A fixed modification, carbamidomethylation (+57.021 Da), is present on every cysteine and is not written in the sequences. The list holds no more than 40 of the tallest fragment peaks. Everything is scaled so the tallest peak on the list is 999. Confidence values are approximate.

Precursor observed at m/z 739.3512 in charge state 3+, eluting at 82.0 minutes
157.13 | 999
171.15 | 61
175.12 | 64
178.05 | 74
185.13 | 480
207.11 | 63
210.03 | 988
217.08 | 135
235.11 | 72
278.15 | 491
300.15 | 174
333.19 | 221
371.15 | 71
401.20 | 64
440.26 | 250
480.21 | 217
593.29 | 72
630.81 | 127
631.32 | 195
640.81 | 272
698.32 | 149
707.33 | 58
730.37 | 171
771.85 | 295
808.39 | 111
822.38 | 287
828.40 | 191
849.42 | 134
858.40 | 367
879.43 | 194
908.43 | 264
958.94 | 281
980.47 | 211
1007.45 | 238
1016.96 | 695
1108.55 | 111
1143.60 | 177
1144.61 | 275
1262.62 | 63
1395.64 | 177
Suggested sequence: ALDTTATFGDDKTATNISDMK
Probability correct: 99%
PTMs: none
Molecular formula: C92H150N24O37S
Theoretical neutral mass: 2215.0314 Da
Mass error: +0.1 ppm
Share of listed intensity explained: 52%
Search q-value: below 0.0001
From protein: CHK kinase-like domain-containing protein (CELE_F58B4.5, Q20974)
Position in protein: 27-47
Organism: Caenorhabditis elegans
Precursor neutral mass: 2215.032 Da
Stretches of unproven order: A1-L2, T5-A6, G9-D11, S18-D19, M20-K21
Fragment matches: 157.13 is a2, 185.13 is b2, 217.08 is internal DT, 278.15 is y2, 300.15 is b3, 401.20 is b4, 480.21 is y4, 593.29 is y5, 698.32 is y13^2, 707.33 is y6, 771.85 is y14^2, 808.39 is y7, 822.38 is y15^2, 879.43 is y8, 908.43 is y17^2, 958.94 is y18^2, 980.47 is y9, 1007.45 is y19-18^2, 1108.55 is y10, 1395.64 is y13

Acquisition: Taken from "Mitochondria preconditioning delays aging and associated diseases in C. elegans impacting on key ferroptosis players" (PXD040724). The sample was taken from Caenorhabditis elegans. Conditions of this sample: material: whole worms; extract: tryptic digest of worm lysate. Proteins were subjected to digestion with trypsin. The experiment used Q Exactive as its mass spectrometer.